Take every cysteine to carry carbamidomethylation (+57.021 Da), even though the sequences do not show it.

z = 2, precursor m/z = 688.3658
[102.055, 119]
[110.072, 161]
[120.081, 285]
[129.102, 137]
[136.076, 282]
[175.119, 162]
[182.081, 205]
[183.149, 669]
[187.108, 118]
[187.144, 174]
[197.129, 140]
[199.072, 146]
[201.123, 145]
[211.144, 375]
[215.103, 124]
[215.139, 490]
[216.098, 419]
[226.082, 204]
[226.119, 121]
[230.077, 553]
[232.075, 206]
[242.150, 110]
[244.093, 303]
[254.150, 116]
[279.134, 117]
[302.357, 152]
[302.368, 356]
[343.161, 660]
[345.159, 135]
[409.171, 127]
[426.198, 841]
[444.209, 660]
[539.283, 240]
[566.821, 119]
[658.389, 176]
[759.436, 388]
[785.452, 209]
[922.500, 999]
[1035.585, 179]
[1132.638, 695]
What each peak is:
y1 175.12
y5 658.39
y6 759.44
y7 922.50
y8 1035.59
y9 1132.64
y9++ 566.82
b2 244.09
b2-H2O 226.08
a2 216.10
immonium E 102.06
immonium Y 136.08
Match: NEPIYTQLLER (prob. 99%)
Mods: none; Theoretical neutral mass: 1374.7143 Da; Precursor error: +2.0 ppm; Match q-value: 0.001; Residues whose order the peaks leave open: N1-E2, Q7-E10

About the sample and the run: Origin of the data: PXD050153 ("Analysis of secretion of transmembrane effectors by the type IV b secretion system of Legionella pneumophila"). The sample originates from Legionella pneumophila. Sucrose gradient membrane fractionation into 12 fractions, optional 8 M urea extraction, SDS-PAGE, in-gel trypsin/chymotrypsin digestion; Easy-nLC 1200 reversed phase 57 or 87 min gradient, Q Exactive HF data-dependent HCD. The proteins were cleaved with trypsin. The fragmentation method was HCD.